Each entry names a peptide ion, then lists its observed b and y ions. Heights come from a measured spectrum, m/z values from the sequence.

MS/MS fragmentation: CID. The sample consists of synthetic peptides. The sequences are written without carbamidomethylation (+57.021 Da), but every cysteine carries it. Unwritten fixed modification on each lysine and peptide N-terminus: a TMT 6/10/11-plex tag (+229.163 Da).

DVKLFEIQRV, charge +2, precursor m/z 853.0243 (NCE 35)
<pre>
345.197 8.00 [b1]
402.246 2.00 [y3]
444.266 3.00 [b2]
515.330 13.00 [y4]
531.342 5.00 [b5^2]
595.863 12.00 [b6^2]
631.395 16.00 [y8^2]
644.373 4.00 [y5]
652.405 4.00 [b7^2]
680.929 100.00 [y9^2]
716.434 10.00 [b8^2]
791.441 9.00 [y6]
794.485 36.01 [b9^2]
801.523 9.00 [b3]
904.525 7.00 [y7]
914.608 6.00 [b4]
1061.676 5.00 [b5]
1190.719 17.00 [b6]
1261.783 5.00 [y8]
1303.803 4.00 [b7]
1360.851 7.00 [y9]
1431.861 3.00 [b8]
</pre>

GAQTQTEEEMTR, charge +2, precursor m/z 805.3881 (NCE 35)
<pre>
276.167 2.00 [y2]
287.192 18.99 [b1]
358.229 21.00 [b2]
407.207 47.00 [y3]
486.287 46.00 [b3]
536.250 83.98 [y4]
562.748 2.00 [y9^2]
587.335 30.00 [b4]
626.777 2.00 [y10^2]
665.292 81.98 [y5]
715.394 58.98 [b5]
794.335 11.00 [y6]
816.441 27.00 [b6]
895.383 33.01 [y7]
945.484 100.00 [b7]
1023.441 21.00 [y8]
1074.526 93.02 [b8]
1124.489 45.00 [y9]
1203.569 91.02 [b9]
1252.547 29.00 [y10]
1323.584 18.01 [y11]
1334.610 26.00 [b10]
1435.657 28.00 [b11]
</pre>

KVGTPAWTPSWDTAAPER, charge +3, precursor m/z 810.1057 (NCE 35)
<pre>
294.218 2.00 [b1^2]
343.752 3.00 [b2^2]
372.263 5.00 [b3^2]
401.214 14.00 [y3]
422.786 16.00 [b4^2]
471.313 3.00 [b5^2]
472.251 7.00 [y4]
473.225 3.00 [y8^2]
506.831 62.99 [b6^2]
543.289 7.00 [y5]
565.267 13.00 [y10^2]
587.428 13.00 [b1]
599.871 64.01 [b7^2]
615.791 3.00 [y11^2]
644.336 39.99 [y6]
650.395 100.00 [b8^2]
686.497 3.00 [b2]
742.437 5.00 [b10^2]
743.518 8.00 [b3]
744.349 2.00 [y13^2]
759.363 17.00 [y7]
792.876 4.00 [y14^2]
835.477 1.00 [b11^2]
843.400 2.00 [y15^2]
844.566 21.00 [b4]
892.990 32.01 [b12^2]
943.514 5.00 [b13^2]
945.442 12.00 [y8]
979.033 8.00 [b14^2]
1012.656 11.00 [b6]
1014.551 14.00 [b15^2]
1032.474 13.00 [y9]
1127.599 7.00 [b17^2]
1129.527 93.99 [y10]
1198.735 9.00 [b7]
1230.575 18.01 [y11]
1299.782 17.00 [b8]
1416.654 6.00 [y12]
1487.691 1.00 [y13]
1584.744 5.00 [y14]
</pre>

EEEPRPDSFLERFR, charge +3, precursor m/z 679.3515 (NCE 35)
<pre>
322.187 2.00 [y2]
359.213 3.00 [b1]
435.730 9.00 [b5^2]
478.288 11.00 [y3]
488.255 11.00 [b2]
541.769 37.99 [b7^2]
583.801 4.00 [y9^2]
585.285 2.00 [b8^2]
607.331 2.00 [y4]
617.298 100.00 [b3]
658.820 43.99 [b9^2]
661.852 3.00 [y10^2]
710.378 52.98 [y11^2]
715.362 2.00 [b10^2]
774.900 5.00 [y12^2]
779.883 6.00 [b11^2]
839.421 14.00 [y13^2]
857.934 3.00 [b12^2]
867.484 1.00 [y6]
931.468 12.00 [b13^2]
954.516 17.00 [y7]
1082.532 2.00 [b7]
1166.595 2.00 [y9]
</pre>

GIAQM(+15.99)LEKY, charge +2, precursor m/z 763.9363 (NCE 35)
<pre>
400.276 33.33 [b2]
471.313 33.33 [b3]
539.339 66.65 [y2]
599.371 33.33 [b4]
673.399 100.00 [b8^2]
988.534 33.33 [b7]
</pre>

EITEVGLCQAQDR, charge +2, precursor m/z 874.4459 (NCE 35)
<pre>
290.146 2.00 [y2]
359.213 50.00 [b1]
418.204 4.00 [y3]
445.711 1.00 [y7^2]
472.297 40.99 [b2]
489.242 9.00 [y4]
573.345 25.00 [b3]
617.300 10.00 [y5]
702.387 100.00 [b4]
777.331 27.00 [y6]
801.456 75.00 [b5]
858.477 34.01 [b6]
890.415 15.00 [y7]
947.436 100.00 [y8]
971.561 40.99 [b7]
1046.505 70.02 [y9]
1131.592 14.00 [b8]
1175.547 32.01 [y10]
1259.650 18.01 [b9]
1276.595 73.00 [y11]
1330.687 14.00 [b10]
1389.679 47.00 [y12]
1458.746 5.00 [b11]
1573.773 62.01 [b12]
</pre>

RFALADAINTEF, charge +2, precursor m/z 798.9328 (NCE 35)
<pre>
386.271 3.00 [b1]
396.177 1.00 [y3]
452.266 48.00 [b6^2]
487.785 12.00 [b7^2]
510.219 1.00 [y4]
533.340 1.00 [b2]
544.327 13.00 [b8^2]
601.348 26.00 [b9^2]
604.377 3.00 [b3]
651.872 18.99 [b10^2]
694.341 11.00 [y6]
716.393 100.00 [b11^2]
717.461 11.00 [b4]
788.498 5.00 [b5]
903.525 54.00 [b6]
974.562 11.00 [b7]
1087.646 21.00 [b8]
1201.689 11.00 [b9]
1302.737 3.00 [b10]
</pre>

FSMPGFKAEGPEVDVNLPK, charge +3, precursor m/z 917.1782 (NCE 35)
<pre>
376.276 9.00 [y1]
377.239 9.00 [b1]
464.271 16.00 [b2]
473.328 71.00 [y2]
586.413 9.00 [y3]
595.311 24.00 [b3]
627.359 18.01 [b7^2]
648.872 2.00 [y10^2]
662.878 13.00 [b8^2]
692.364 1.00 [b4]
700.456 17.00 [y4]
713.393 13.00 [y11^2]
727.399 66.02 [b9^2]
749.385 3.00 [b5]
755.910 22.00 [b10^2]
799.524 37.01 [y5]
804.436 3.00 [b11^2]
868.958 23.00 [b12^2]
896.454 7.00 [b6]
918.492 2.00 [b13^2]
927.540 3.00 [y13^2]
976.005 100.00 [b14^2]
1001.075 2.00 [y14^2]
1013.619 8.00 [y7]
1025.540 23.00 [b15^2]
1029.585 3.00 [y15^2]
1078.112 52.98 [y16^2]
1082.561 54.98 [b16^2]
1139.103 43.99 [b17^2]
1142.662 4.00 [y8]
1143.632 9.00 [y17^2]
1187.148 14.00 [y18^2]
1239.715 8.00 [y9]
1253.712 3.00 [b7]
1296.736 54.98 [y10]
1324.749 2.00 [b8]
1425.779 3.00 [y11]
1453.791 4.00 [b9]
1496.816 3.00 [y12]
1510.813 2.00 [b10]
</pre>

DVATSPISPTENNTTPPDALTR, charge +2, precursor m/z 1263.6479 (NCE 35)
<pre>
389.251 1.00 [y3]
444.266 20.00 [b2]
460.288 56.98 [y4]
515.303 26.00 [b3]
575.315 6.00 [y5]
616.350 26.00 [b4]
672.367 5.00 [y6]
703.382 62.01 [b5]
763.876 1.00 [y14^2]
769.420 100.00 [y7]
800.435 5.00 [b6]
870.468 14.00 [y8]
912.460 5.00 [y17^2]
913.519 41.99 [b7]
955.976 2.00 [y18^2]
971.516 10.00 [y9]
1000.551 38.99 [b8]
1085.559 9.00 [y10]
1198.652 4.00 [b10]
1199.601 31.01 [y11]
1327.694 14.00 [b11]
1328.644 16.00 [y12]
1429.692 4.00 [y13]
1441.737 7.00 [b12]
1526.745 52.98 [y14]
1555.780 8.00 [b13]
1613.777 54.00 [y15]
1656.828 9.00 [b14]
1726.861 5.00 [y16]
1757.875 45.00 [b15]
1823.913 70.02 [y17]
1910.945 18.01 [y18]
</pre>